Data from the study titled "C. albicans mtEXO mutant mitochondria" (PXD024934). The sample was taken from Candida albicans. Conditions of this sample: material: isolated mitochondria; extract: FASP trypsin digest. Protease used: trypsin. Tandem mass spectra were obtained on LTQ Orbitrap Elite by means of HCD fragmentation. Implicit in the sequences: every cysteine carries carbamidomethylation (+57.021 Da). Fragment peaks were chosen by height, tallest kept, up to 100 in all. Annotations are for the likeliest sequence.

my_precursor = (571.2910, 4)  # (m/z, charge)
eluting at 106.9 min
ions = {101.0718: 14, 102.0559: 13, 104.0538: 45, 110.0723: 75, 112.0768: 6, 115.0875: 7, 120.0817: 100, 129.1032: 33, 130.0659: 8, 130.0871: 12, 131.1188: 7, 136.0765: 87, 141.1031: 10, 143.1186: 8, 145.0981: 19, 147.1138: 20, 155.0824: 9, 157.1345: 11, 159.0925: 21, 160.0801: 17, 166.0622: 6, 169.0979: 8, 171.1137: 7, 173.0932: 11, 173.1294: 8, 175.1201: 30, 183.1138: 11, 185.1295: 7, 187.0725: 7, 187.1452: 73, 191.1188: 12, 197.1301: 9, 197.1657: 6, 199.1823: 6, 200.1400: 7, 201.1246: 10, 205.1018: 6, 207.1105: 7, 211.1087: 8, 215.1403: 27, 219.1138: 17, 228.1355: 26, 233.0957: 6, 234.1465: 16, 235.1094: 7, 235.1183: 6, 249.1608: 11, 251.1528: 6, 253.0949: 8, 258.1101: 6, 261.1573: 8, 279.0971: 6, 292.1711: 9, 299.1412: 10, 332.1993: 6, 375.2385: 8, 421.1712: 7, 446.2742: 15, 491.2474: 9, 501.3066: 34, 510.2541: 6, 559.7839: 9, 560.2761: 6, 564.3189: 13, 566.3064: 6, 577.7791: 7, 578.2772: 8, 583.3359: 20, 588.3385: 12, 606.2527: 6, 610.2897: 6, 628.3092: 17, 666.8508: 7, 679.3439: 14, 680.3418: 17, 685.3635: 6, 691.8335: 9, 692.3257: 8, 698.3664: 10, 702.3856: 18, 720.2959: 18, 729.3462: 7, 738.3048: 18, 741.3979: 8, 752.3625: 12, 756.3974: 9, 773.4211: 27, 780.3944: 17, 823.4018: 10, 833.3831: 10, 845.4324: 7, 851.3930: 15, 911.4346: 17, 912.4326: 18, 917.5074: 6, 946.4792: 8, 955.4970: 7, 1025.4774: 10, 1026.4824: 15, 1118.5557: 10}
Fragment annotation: immonium Y 136.08, immonium H 110.07, y1-H2O 129.10, a2 215.14, y1 147.11, b6-H2O 720.30, b6 738.30, y5 628.31, b7 851.39, a1 102.06, y1-NH3 130.09, y9 1118.56, a7 823.40, b7-H2O 833.38, y4 491.25, y9++ 559.78, y6 741.40, y2 261.16, y8 955.50, y11++ 666.85, y5-H2O 610.29, b5-H2O 606.25
Best match: ELDHENIVTLYDVIHTENK
Match probability: 99%
Other contenders: -
Modifications: none
Theoretical neutral mass: 2281.1226 Da
Share of listed intensity explained: 29%
Cleavages seen: 10 of 18
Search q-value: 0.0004
Observed mass: 2281.135 Da